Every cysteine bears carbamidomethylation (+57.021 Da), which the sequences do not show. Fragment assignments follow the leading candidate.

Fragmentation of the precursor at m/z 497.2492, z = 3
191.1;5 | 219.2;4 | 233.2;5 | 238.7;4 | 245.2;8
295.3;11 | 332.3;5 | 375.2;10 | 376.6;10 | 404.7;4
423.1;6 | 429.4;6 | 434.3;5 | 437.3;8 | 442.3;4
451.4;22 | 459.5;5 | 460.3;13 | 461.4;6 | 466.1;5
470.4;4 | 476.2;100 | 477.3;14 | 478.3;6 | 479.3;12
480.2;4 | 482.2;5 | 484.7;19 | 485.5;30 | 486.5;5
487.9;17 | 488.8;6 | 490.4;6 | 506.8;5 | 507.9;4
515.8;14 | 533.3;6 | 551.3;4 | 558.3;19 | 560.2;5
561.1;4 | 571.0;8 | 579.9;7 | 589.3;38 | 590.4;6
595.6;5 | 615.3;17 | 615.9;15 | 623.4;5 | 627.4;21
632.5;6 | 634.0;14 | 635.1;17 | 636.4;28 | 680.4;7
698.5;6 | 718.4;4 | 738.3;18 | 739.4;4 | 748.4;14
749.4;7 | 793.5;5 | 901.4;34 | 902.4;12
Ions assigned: y3+ +NNK (375.2), y4+ +T (476.2), y5+ +I (589.3), y5++ (295.3), y6++ +Y (376.6), y7++ +D (434.3), y8++ +Y (515.8), y9++ +Q (579.9), y10++ +L (636.4), b2+ +AF (219.2), b3+ +L (332.3), b4+ +Q (460.3), b5+ +Y (623.4), b6+ +D (738.3), b7+ +Y (901.4), b7++ (451.4), b9++ +IT (558.3), b10++ +N (615.3), y9-H2O++ (571.0), y10-H2O++ (627.4), a2+ (191.1), y4+ isotope (477.3), y5+ isotope (590.4), b6+ isotope (739.4), b7+ isotope (902.4)
Peptide matches:
* AFLQYDYITNNK	firm, 99%
PTMs: none | Calculated monoisotopic mass: 1488.7249 Da | Explained intensity: 58% | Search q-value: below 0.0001 | Measured neutral mass: 1488.726 Da

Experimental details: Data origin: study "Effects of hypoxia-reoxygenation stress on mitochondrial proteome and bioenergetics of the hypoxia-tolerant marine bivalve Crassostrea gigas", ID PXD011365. The sample comes from Magallana gigas. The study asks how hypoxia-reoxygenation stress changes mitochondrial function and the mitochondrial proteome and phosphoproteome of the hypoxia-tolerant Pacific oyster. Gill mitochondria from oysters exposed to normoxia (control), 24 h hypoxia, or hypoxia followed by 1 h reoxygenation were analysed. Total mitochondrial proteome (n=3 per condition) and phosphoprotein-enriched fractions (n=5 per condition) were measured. The sample: material: gill mitochondria; extract: phosphoprotein-enriched mitochondrial proteins. Digestion: trypsin. Spectra were acquired by CID fragmentation. Low-resolution MS/MS; allow 0.5 m/z on fragment masses.